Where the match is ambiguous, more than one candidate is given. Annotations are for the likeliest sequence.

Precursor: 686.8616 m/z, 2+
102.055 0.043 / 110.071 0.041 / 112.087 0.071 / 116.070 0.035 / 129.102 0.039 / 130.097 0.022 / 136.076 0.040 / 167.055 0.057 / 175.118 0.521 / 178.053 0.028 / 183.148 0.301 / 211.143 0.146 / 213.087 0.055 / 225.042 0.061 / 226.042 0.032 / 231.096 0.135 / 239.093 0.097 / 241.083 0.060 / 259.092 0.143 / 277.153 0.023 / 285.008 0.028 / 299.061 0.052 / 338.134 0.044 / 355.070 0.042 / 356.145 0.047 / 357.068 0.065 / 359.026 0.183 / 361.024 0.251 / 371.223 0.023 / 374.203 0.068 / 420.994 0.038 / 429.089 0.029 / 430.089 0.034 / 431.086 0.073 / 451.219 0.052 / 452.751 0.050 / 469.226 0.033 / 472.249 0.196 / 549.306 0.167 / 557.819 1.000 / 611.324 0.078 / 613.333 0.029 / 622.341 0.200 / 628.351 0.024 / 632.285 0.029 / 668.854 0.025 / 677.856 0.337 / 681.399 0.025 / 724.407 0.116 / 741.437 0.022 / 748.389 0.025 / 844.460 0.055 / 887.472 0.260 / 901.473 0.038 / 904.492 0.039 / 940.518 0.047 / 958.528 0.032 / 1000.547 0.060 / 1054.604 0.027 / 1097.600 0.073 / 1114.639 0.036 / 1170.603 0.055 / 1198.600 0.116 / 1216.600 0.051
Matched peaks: [(175.118, "y1"), (472.249, "y4"), (628.351, "y5"), (741.437, "y6"), (371.223, "y6 2+"), (904.492, "y7"), (452.751, "y7 2+"), (1114.639, "y9"), (557.819, "y9 2+"), (622.341, "y10 2+"), (259.092, "b2"), (356.145, "b3"), (469.226, "b4"), (632.285, "b5"), (901.473, "b7"), (1198.600, "b10"), (611.324, "y5-NH3"), (724.407, "y6-NH3"), (887.472, "y7-NH3"), (1000.547, "y8-NH3"), (1097.600, "y9-NH3"), (549.306, "y9-NH3 2+"), (613.333, "y10-H2O 2+"), (241.083, "b2-H2O"), (338.134, "b3-H2O"), (451.219, "b4-H2O"), (102.055, "a1"), (231.096, "a2"), (1170.603, "a10"), (677.856, "precursor-H2O 2+"), (183.148, "int(PI-CO)"), (211.143, "int(PI)"), (277.153, "int(IY)"), (374.203, "int(PIY)"), (112.087, "immonium R-NH3"), (136.076, "immonium Y")]
Candidates: {"EEPIYIRPAER": "99%"}
Monoisotopic mass: 1371.7147 Da | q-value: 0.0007 | Stretches of unproven order: P8-E10

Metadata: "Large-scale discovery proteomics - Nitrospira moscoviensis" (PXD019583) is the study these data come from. Sampled organism(s): Nitrospira moscoviensis. Conditions of this sample: run type: fraction series; strain: M-1; genome: NZ_CP011801.1; material: cells; medium: NOB mineral salts medium with nitrite; setting: membrane bioreactor, steady state; extract: soluble protein fraction, high pH reversed-phase fractionated; fraction: high pH fraction 2. Digestion enzyme: trypsin. Instrument used: Q Exactive.